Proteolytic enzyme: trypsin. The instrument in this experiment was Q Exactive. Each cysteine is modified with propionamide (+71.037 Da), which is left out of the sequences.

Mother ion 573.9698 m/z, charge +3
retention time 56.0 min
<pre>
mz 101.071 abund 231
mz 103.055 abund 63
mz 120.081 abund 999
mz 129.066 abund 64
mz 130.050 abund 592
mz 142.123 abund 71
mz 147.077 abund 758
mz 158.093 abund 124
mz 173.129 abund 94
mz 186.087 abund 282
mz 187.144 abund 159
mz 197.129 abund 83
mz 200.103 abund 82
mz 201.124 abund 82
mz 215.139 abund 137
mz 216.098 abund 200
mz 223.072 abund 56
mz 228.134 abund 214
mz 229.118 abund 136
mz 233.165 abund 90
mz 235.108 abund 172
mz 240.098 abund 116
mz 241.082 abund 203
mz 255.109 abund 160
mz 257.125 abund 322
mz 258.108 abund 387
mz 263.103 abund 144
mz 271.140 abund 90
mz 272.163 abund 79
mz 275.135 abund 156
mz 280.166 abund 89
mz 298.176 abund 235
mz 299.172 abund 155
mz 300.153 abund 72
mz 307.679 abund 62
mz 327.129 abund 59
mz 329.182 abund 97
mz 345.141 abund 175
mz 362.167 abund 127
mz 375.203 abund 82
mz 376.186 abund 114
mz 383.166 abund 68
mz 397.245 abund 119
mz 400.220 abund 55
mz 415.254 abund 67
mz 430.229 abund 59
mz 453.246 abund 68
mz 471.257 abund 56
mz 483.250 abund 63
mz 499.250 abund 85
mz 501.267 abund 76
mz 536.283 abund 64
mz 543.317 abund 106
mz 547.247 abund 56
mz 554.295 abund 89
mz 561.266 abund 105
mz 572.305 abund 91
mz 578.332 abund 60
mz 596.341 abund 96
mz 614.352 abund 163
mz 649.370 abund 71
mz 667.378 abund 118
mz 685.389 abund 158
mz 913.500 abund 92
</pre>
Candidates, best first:
- ITTVQAAIDFINASQQ (prob. 99%)
Molecular formula: C75H122N20O26
Calculated mass: 1718.8839 Da
Precursor error: +2.1 ppm
Explained intensity: 80%
Neutral mass: 1718.888 Da
Residues the ladder does not order: I1-T2, T3-V4, I8-D9, F10-I11, N12-A13
Ion assignments:
<pre>
mz 101.071 abund 231 <immonium Q>
mz 103.055 abund 63 <unassigned>
mz 120.081 abund 999 <immonium F>
mz 129.066 abund 64 <y1-H2O>
mz 130.050 abund 592 <y1-NH3>
mz 142.123 abund 71 <unassigned>
mz 147.077 abund 758 <y1>
mz 158.093 abund 124 <int(NA-CO)>
mz 173.129 abund 94 <int(TV-CO)>
mz 186.087 abund 282 <int(NA)>
mz 187.144 abund 159 <a2>
mz 197.129 abund 83 <b2-H2O>
mz 200.103 abund 82 <int(QA)>
mz 201.124 abund 82 <int(TV)>
mz 215.139 abund 137 <b2>
mz 216.098 abund 200 <int(SQ)>
mz 223.072 abund 56 <unassigned>
mz 228.134 abund 214 <int(VQ)>
mz 229.118 abund 136 <int(ID)>
mz 233.165 abund 90 <unassigned>
mz 235.108 abund 172 <int(DF-CO)>
mz 240.098 abund 116 <unassigned>
mz 241.082 abund 203 <unassigned>
mz 255.109 abund 160 <unassigned>
mz 257.125 abund 322 <y2-H2O>
mz 258.108 abund 387 <y2-NH3>
mz 263.103 abund 144 <int(DF)>
mz 271.140 abund 90 <int(QAA)>
mz 272.163 abund 79 <unassigned>
mz 275.135 abund 156 <y2>
mz 280.166 abund 89 <unassigned>
mz 298.176 abund 235 <b3-H2O>
mz 299.172 abund 155 <int(VQA)>
mz 300.153 abund 72 <int(AID)>
mz 307.679 abund 62 <unassigned>
mz 327.129 abund 59 <unassigned>
mz 329.182 abund 97 <int(TVQ)>
mz 345.141 abund 175 <y3-NH3>
mz 362.167 abund 127 <y3>
mz 375.203 abund 82 <int(FIN)>
mz 376.186 abund 114 <int(IDF)>
mz 383.166 abund 68 <unassigned>
mz 397.245 abund 119 <b4-H2O>
mz 400.220 abund 55 <int(TVQA)>
mz 415.254 abund 67 <b4>
mz 430.229 abund 59 <int(TTVQ)>
mz 453.246 abund 68 <unassigned>
mz 471.257 abund 56 <unassigned>
mz 483.250 abund 63 <unassigned>
mz 499.250 abund 85 <unassigned>
mz 501.267 abund 76 <unassigned>
mz 536.283 abund 64 <unassigned>
mz 543.317 abund 106 <b5>
mz 547.247 abund 56 <y5>
mz 554.295 abund 89 <unassigned>
mz 561.266 abund 105 <unassigned>
mz 572.305 abund 91 <unassigned>
mz 578.332 abund 60 <unassigned>
mz 596.341 abund 96 <b6-H2O>
mz 614.352 abund 163 <b6>
mz 649.370 abund 71 <unassigned>
mz 667.378 abund 118 <b7-H2O>
mz 685.389 abund 158 <b7>
mz 913.500 abund 92 <b9>
</pre>